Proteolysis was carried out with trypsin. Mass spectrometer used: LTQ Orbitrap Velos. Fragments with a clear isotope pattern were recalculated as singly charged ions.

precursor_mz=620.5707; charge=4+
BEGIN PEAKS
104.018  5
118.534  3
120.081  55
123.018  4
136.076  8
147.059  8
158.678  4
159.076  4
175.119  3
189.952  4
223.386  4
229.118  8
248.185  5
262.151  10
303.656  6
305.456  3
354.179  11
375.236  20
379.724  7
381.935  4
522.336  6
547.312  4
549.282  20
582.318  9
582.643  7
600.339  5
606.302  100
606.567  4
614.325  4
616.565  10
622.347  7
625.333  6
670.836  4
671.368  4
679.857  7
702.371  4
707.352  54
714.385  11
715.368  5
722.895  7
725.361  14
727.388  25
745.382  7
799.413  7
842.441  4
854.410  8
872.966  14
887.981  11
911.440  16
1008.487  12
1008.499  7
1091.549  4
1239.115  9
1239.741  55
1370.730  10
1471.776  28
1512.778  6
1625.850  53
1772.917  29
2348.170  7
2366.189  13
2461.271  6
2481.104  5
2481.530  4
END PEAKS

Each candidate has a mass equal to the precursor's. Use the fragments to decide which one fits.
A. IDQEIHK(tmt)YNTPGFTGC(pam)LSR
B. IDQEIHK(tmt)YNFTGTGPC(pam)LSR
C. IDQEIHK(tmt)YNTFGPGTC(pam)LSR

Candidate A: IDQEIHK(tmt)YNTPGFTGC(pam)LSR. In terms of matched b and y ions, the counts are 19 for A, 8 for B and 13 for C.

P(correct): 0.99
Assigned peaks:
- 120.081: Imm-F
- 136.076: Imm-Y
- 159.076: int TG
- 175.119: y1
- 229.118: b2
- 262.151: y2
- 303.656: y5^2+
- 354.179: y6^2+
- 375.236: y3
- 547.312: b7^2+
- 549.282: y4
- 606.302: y5
- 625.333: b14^3+
- 707.352: y6
- 727.388: b10-H2O^2+
- 854.410: y7
- 911.440: y8
- 1008.499: y9
- 1370.730: b9
- 1471.776: b10
- 1625.850: b12
- 1772.917: b13
- 2348.170: y18-H2O
- 2366.189: y18